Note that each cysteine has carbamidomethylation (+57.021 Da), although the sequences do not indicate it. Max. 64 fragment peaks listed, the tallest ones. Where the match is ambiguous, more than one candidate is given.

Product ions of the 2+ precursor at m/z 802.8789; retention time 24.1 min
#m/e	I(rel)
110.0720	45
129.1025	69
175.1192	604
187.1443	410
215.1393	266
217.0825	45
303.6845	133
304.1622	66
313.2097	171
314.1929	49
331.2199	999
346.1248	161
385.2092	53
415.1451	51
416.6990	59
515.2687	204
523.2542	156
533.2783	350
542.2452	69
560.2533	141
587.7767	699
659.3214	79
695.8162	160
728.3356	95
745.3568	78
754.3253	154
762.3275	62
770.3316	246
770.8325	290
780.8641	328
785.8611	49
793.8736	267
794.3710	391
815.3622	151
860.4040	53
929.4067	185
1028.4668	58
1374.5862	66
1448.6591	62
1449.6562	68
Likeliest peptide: TLTDEVNSPDSDRR (confident, 99%)
Theoretical neutral mass: 1603.7438 Da
Precursor mass error: -0.3 ppm
Cleavages seen: 9 of 13
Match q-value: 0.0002
Source protein: SWI/SNF complex subunit SMARCC2 (SMARCC2, Q8TAQ2)
Order not shown by the fragments: T1-L2, T3-D4, P9-D10, S11-D12
Fragment matches: 331.2199 = y2, 587.7767 = y10++, 175.1192 = y1, 187.1443 = a2, 794.3710 = p-NH3++, 533.2783 = y4, 793.8736 = p-H2O++, 215.1393 = b2, 515.2687 = y4-H2O, 929.4067 = y8-NH3, 313.2097 = y2-H2O, 346.1248 = internal-TDE, 695.8162 = y12++, 523.2542 = y9++, 815.3622 = y7-NH3, 560.2533 = b5, 728.3356 = y6-NH3, 659.3214 = b6, 745.3568 = y6, 542.2452 = b5-H2O, 416.6990 = y7++, 1028.4668 = y9-NH3, 860.4040 = b8, 415.1451 = internal-PDSD, 314.1929 = y2-NH3, 217.0825 = internal-TD

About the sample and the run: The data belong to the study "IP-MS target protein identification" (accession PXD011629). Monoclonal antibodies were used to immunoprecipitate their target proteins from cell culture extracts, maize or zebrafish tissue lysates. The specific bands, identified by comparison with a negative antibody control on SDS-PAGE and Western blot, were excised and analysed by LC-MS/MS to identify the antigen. Sample details: material: SDS-PAGE gel band of immunoprecipitate; treatment: immunoprecipitation with monoclonal antibody; extract: antibody pull-down, in-gel digest. The sample was digested using trypsin. Fragmentation | HCD.